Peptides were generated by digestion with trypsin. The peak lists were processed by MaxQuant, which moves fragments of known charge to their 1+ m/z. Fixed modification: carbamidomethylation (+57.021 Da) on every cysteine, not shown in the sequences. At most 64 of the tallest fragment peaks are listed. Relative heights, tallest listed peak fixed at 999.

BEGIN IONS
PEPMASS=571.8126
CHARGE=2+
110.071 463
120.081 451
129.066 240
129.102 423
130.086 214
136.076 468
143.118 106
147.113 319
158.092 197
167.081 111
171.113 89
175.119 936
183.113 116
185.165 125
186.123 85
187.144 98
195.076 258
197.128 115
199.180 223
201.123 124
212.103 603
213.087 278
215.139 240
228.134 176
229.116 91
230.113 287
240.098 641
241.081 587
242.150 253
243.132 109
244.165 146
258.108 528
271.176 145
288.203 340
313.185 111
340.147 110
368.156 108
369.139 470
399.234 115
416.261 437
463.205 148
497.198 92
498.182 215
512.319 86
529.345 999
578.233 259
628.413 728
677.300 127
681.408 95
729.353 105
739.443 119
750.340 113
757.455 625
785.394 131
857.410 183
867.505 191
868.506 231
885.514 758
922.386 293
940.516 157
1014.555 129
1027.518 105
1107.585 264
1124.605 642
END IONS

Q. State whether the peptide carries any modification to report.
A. The answer is no.

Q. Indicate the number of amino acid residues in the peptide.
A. The peptide has 9 residues.

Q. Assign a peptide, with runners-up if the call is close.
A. QEQEVLQLR [0.99]

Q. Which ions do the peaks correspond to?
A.
175.12,y1 +R
288.20,y2 +L
416.26,y3 +Q
529.35,y4 +L
628.41,y5 +V
757.46,y6 +E
885.51,y7 +Q
1014.56,y8 +E
258.11,b2 +QE
158.09,y1-NH3
271.18,y2-NH3
399.23,y3-NH3
512.32,y4-NH3
739.44,y6-H2O
867.51,y7-H2O
240.10,b2-H2O
241.08,b2-NH3
368.16,b3-H2O
369.14,b3-NH3
497.20,b4-H2O
498.18,b4-NH3
230.11,a2
201.12,internal-EV-CO
229.12,internal-EV
242.15,internal-LQ

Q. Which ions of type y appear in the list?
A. y1, y2, y3, y4, y5, y6, y7 and y8.

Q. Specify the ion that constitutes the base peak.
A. The signal at m/z 529.345 corresponds to y4, namely the last 4 residues (LQLR), charge 1+.

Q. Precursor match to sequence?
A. The error is +1.3 ppm, given a calculated m/z of 571.8118.